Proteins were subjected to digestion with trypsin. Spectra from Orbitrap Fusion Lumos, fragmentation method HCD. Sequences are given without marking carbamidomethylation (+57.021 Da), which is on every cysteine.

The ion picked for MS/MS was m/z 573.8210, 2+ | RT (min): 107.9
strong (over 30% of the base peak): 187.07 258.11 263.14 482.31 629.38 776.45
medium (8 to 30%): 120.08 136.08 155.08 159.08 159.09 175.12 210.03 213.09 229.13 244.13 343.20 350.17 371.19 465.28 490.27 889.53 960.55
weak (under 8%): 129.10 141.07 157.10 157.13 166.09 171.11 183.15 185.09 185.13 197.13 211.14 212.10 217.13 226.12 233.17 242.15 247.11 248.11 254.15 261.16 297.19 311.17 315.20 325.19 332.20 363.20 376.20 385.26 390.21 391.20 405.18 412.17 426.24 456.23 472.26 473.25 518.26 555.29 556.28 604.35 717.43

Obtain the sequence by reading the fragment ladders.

Precursor at m/z 573.8210 and 2+, hence neutral mass 1145.627 Da.

y series | from C-terminus | start H2O + H+ (19.018):
y1 175.12: +156.10 = R
y3 385.26: +210.14 = maybe L/I + P; order not shown
y4 482.31: +97.05 = P
y5 629.38: +147.07 = F
y6 776.45: +147.07 = F
y7 889.53: +113.08 = L/I
Going from the last y ion to the whole peptide (MH+): 257.10 = maybe A + W, or E + Q; order not shown

Reading the b ions from the N-terminus, with a proton (1.007) as the start:
b? 187.07: +186.06 = maybe W, or A + D, or E + G; order not shown
b? 258.11: +71.04 = A
b? 371.19: +113.08 = L/I
b? 518.26: +147.07 = F

These steps get as far as [186.06]ALFFP[210.14]R, leaving the gaps open. Leu and Ile weigh the same, so both are written L.

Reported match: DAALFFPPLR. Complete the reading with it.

186.06: DA, 186.064 by calculation
210.14: PL, 210.137 by calculation
Peptide mass: 1145.623 Da (calculated).

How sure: 99%
Assignments:
y1	175.12
y3	385.26
y4	482.31
y5	629.38
y5²⁺	315.20
y6	776.45
y7	889.53
b2	187.07
b3	258.11
b4	371.19
b5	518.26
y4-NH3	465.28
a2	159.08
a4	343.20
a5	490.27
internal-AL-CO	157.13
internal-PL-CO	183.15
internal-AL	185.13
internal-PL	211.14
internal-LF-CO	233.17
internal-LF	261.16
internal-ALF	332.20
imm(F)	120.08